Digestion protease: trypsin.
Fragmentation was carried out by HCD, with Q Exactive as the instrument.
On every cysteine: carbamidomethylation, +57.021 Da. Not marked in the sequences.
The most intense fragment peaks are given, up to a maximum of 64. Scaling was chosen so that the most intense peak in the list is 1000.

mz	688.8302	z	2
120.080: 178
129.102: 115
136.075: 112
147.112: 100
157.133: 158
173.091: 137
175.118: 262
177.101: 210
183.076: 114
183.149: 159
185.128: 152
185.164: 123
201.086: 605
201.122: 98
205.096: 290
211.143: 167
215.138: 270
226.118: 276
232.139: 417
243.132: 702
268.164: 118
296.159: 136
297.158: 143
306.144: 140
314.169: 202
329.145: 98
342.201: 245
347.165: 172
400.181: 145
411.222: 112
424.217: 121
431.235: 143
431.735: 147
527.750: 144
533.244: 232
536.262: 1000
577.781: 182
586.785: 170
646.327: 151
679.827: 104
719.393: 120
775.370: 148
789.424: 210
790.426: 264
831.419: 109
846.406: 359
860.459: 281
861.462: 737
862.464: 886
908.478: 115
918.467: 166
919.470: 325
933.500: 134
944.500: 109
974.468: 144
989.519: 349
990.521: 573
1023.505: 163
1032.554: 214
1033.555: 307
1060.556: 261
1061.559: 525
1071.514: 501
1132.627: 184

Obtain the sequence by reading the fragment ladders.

With m/z 688.8302 and charge 2+, the precursor has a neutral mass of 1375.646 Da.

Series: y; read from: C-terminus; start: water plus a proton (19.018):
y1 175.118: +156.100 = R
y2 232.139: +57.021 = G
y3 347.165: +115.026 = maybe D
y4 533.244: +186.079 = W
y5 646.327: +113.083 = L/I
y6 775.370: +129.043 = E
y7 846.406: +71.036 = A
y8 974.468: +128.062 = Q
y9 1071.514: +97.046 = P
Taking the last y ion from MH+ leaves 305.14 = a gap, not read here

b ladder as read from the N-terminus, with a proton (1.007) as the base:
b2 205.096: +204.089 = a gap that may be F + G (this step gives no order)
b3 306.144: +101.048 = T

Together the steps give {204.089}TPQAELW{115.026}GR, with each open stretch written as its mass. L = Leu or Ile.

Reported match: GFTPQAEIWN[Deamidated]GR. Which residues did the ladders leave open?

The gap of 204.089 is GF, calculated 204.090.
The gap of 115.026 is N[Deamidated], calculated 115.027.
Calculated mass 1375.652 Da; observed 1375.646 Da.

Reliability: firm
Annotated peaks:
| m/z | ion |
|---|---|
| 175.118 | y1 |
| 232.139 | y2 |
| 347.165 | y3 |
| 533.244 | y4 |
| 646.327 | y5 |
| 775.370 | y6 |
| 846.406 | y7 |
| 974.468 | y8 |
| 1071.514 | y9 |
| 536.262 | y9^2 |
| 586.785 | y10^2 |
| 205.096 | b2 |
| 306.144 | b3 |
| 527.750 | y9-NH3^2 |
| 577.781 | y10-H2O^2 |
| 177.101 | a2 |
| 679.827 | parent-H2O^2 |
| 296.159 | internal-AEI-H2O |
| 314.169 | internal-AEI |
| 329.145 | internal-QAE |
| 120.080 | immonium F |